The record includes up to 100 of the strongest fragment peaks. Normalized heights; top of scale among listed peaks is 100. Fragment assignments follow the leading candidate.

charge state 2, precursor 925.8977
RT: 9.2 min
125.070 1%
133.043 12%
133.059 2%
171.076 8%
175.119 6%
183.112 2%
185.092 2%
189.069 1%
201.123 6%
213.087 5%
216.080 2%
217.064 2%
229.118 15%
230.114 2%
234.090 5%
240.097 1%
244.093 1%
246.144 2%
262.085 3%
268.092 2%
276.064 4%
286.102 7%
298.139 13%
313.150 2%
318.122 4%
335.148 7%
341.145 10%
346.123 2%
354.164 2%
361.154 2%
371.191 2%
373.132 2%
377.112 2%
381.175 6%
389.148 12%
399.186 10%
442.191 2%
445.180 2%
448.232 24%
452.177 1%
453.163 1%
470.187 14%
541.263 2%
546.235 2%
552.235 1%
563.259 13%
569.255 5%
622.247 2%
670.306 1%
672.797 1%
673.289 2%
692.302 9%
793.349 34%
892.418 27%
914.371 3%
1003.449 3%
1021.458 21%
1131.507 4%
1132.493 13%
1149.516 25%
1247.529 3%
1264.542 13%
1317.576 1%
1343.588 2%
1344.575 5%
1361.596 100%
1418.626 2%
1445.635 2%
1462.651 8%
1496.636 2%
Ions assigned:
m/z 1361.596: y11
m/z 793.349: y6
m/z 892.418: y7
m/z 1149.516: y9
m/z 448.232: y3
m/z 1021.458: y8
m/z 229.118: b2
m/z 470.187: internal PDQE
m/z 1132.493: y9-NH3
m/z 563.259: y4
m/z 1264.542: y10
m/z 389.148: b3
m/z 133.043: imm C(cam)
m/z 341.145: internal PDQ
m/z 692.302: y5
m/z 1462.651: y12
m/z 335.148: y2
m/z 175.119: y1
m/z 201.123: a2
m/z 569.255: internal PDQEV
m/z 213.087: internal PD
m/z 1344.575: y11-NH3
m/z 234.090: internal C(cam)T-CO
m/z 1131.507: y9-H2O
m/z 276.064: internal DC(cam)
m/z 318.122: y2-NH3
m/z 1003.449: y8-H2O
m/z 1247.529: y10-NH3
m/z 262.085: internal C(cam)T
m/z 361.154: a3
m/z 442.191: internal TPDQ
m/z 1343.588: y11-H2O
m/z 346.123: internal TED
m/z 185.092: internal PD-CO
m/z 377.112: internal DC(cam)T
m/z 373.132: internal DQE
m/z 546.235: y4-NH3
m/z 244.093: internal DQ
m/z 670.306: internal PDQEVT
Possible peptides:
1. IDC(cam)TPDQEVTEDIC(cam)R | 99%
Modified residues: carbamidomethylation on C3 and carbamidomethylation on C14
Mass error: -0.7 ppm
Cleavages seen: 13 of 14
Precursor neutral mass: 1849.781 Da
Order taken from the database: I1-D2

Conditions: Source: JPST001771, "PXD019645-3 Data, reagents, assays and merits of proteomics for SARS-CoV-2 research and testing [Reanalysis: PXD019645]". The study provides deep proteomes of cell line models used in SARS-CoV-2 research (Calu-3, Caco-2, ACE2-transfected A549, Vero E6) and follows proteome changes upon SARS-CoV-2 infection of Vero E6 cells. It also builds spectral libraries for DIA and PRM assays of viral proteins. Recorded for this sample: material: cells. The digestion used trypsin. Instrument used: Orbitrap Fusion Lumos.